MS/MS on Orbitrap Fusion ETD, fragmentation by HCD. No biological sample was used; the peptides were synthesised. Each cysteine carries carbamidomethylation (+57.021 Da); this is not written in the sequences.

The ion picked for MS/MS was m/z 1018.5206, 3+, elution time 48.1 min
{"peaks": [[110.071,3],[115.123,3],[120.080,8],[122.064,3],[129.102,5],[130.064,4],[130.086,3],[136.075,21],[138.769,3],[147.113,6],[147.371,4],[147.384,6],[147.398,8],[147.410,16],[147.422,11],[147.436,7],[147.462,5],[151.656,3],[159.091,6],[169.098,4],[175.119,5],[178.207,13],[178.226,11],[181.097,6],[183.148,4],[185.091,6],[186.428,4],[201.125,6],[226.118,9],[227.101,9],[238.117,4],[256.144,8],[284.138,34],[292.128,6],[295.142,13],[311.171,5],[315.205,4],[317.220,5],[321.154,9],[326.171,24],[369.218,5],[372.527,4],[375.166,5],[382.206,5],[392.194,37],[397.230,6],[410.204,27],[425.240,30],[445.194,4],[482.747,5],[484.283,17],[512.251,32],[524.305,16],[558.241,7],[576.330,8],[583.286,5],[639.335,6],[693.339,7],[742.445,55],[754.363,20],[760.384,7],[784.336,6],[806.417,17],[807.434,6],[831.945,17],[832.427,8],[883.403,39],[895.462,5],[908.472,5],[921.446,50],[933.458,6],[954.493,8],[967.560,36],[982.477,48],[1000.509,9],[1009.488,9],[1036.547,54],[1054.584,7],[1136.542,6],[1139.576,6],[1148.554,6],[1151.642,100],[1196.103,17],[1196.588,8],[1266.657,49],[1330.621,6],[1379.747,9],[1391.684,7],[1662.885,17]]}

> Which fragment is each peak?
{"147.113": "y1 +K", "317.220": "y3 +GL", "742.445": "y7", "967.560": "y9 +PQ", "484.283": "y9++", "1054.584": "y10 +S", "1151.642": "y11 +P", "576.330": "y11++", "1266.657": "y12 +D", "1379.747": "y13 +I", "1662.885": "y15 +PW", "831.945": "y15++", "1036.547": "y20++", "227.101": "b2 +PE", "326.171": "b3 +V", "425.240": "b4 +V", "524.305": "b5 +V", "639.335": "b6 +D", "754.363": "b7 +D", "883.403": "b8 +E", "982.477": "b9 +V", "1136.542": "b11 +PG", "1391.684": "b14 +PSA", "129.102": "y1-H2O", "130.086": "y1-NH3", "169.098": "int AP", "185.091": "int PS", "201.125": "int SL", "226.118": "int PQ", "256.144": "int PW-CO", "284.138": "int PW", "397.230": "int PWI", "410.204": "int PSPQ", "512.251": "int PWID", "159.091": "immonium W"}

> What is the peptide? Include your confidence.
PEVVVDDEVPGPSAPWIDPSPQPQSLGLK - 99%

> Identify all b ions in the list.
b2, b3, b4, b5, b6, b7, b8, b9, b11 and b14.